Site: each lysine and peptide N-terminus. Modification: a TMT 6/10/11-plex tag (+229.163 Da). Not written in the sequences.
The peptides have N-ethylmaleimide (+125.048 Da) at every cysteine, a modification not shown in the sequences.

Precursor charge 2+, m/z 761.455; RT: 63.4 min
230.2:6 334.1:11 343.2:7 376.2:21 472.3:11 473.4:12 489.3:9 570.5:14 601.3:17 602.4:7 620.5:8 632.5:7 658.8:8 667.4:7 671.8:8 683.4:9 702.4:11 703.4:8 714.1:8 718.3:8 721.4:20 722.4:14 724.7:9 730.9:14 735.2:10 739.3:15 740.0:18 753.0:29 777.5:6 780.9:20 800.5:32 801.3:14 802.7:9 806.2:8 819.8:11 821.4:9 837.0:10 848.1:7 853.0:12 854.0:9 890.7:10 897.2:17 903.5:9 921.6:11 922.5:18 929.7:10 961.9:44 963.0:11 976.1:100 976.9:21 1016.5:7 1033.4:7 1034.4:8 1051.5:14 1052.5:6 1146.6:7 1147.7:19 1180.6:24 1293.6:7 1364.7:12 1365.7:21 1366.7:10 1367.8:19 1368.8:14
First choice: LEETVTMLK
Chance of being right: 0.99
Modified residues: only the fixed ones; Chemical formula: C62[13C]8H122N12[15N]2O20S; Share of listed intensity explained: 15%; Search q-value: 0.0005; Precursor neutral mass: 1520.895 Da
Annotation: {"376.2": "y1", "489.3": "y2", "620.5": "y3", "721.4": "y4", "921.6": "y6", "343.2": "b1", "472.3": "b2", "601.3": "b3", "702.4": "b4", "1146.6": "b8", "903.5": "y6-H2O", "1016.5": "b7-NH3"}

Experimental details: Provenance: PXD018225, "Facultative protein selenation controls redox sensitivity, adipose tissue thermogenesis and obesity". Sample source (organism): Mus musculus. Proteolysis was carried out with trypsin. Acquisition details: instrument LTQ Orbitrap Velos, fragmentation CID. MS2 resolution: low (0.5 m/z tolerance).